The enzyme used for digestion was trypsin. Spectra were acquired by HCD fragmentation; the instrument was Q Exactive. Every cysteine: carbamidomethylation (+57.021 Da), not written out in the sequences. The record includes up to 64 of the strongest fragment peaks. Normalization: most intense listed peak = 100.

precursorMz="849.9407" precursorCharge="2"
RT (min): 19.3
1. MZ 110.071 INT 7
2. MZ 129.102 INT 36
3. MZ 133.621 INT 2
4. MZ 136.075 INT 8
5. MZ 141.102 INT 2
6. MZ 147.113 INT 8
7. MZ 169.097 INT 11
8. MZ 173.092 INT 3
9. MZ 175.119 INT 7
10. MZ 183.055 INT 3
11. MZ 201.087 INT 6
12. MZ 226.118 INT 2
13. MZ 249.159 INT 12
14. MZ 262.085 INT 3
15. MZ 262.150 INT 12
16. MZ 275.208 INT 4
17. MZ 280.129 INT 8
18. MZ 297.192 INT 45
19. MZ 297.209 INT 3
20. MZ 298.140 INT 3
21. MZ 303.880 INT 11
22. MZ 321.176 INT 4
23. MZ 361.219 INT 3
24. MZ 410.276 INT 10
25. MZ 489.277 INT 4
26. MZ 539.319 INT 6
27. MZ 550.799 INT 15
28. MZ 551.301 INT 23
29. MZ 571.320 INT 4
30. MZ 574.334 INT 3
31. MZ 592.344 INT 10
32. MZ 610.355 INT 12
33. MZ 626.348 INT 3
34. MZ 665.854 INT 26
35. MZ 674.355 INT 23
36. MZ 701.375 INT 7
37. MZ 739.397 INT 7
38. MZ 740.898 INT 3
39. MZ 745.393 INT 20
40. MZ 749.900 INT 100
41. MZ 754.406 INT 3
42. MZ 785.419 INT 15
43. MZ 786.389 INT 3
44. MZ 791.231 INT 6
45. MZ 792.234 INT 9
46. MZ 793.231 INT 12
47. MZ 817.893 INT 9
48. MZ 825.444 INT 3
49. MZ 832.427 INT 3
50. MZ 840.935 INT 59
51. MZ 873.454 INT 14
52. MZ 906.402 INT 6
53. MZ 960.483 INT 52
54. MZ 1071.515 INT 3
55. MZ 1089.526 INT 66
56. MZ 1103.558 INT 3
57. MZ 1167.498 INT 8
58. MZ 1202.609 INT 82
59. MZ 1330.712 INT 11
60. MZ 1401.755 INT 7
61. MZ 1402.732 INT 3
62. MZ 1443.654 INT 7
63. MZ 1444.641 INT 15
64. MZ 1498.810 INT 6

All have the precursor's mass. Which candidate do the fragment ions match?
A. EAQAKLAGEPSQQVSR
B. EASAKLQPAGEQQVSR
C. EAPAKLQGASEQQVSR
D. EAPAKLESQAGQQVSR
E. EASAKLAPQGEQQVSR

D, which is EAPAKLESQAGQQVSR. Series b and y, matched ions: 8 for A, 9 for B, 16 for C, 19 for D and 8 for E.

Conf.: 0.99
Peak labels: 141.102 AP-CO internal, 169.097 AP internal, 173.092 a2, 175.119 y1, 201.087 b2, 262.150 y2, 280.129 b3-H2O, 297.192 PAK internal, 298.140 b3, 361.219 y3, 410.276 PAKL internal, 489.277 y4, 539.319 PAKLE internal, 592.344 b6-H2O, 610.355 b6, 626.348 PAKLES internal, 665.854 y12^2, 674.355 y6, 701.375 y13^2, 739.397 b7, 740.898 y14-H2O^2, 745.393 y7, 749.900 y14^2, 785.419 y15^2, 840.935 p-H2O^2, 873.454 y8, 960.483 y9, 1071.515 y10-H2O, 1089.526 y10, 1202.609 y11, 1330.712 y12